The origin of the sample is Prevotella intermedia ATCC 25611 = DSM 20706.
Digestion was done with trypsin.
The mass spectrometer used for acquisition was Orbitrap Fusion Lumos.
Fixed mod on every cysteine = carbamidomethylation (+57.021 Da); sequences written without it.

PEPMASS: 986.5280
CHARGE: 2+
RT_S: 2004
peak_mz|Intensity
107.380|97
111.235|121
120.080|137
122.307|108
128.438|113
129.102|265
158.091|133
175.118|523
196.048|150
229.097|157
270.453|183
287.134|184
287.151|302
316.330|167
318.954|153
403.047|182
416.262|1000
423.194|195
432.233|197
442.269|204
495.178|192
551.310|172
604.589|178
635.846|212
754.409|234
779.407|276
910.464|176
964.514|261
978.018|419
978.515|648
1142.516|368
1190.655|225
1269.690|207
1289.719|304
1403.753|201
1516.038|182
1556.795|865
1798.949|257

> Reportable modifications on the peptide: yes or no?
No reportable modification.

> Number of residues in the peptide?
The peptide is 17 residues long.

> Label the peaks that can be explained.
175.118 y1; 416.262 y4; 1190.655 y11; 1289.719 y12; 1403.753 y13; 432.233 b3; 910.464 b7; 1269.690 b10; 1556.795 b13; 158.091 y1-NH3; 287.151 b2-NH3; 978.018 prec-NH3^2; 120.080 immonium F; 978.515 prec-NH3^2 isotope

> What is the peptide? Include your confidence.
FRQHNVQFLVATDVAAR (high, 99%)

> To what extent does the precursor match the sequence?
The error is -1.2 ppm relative to the theoretical m/z of 986.5292.

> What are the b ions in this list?
b3, b7, b10 and b13.

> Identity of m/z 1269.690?
The m/z 1269.690 peak is b10, meaning the first 10 residues (FRQHNVQFLV), charge 1+.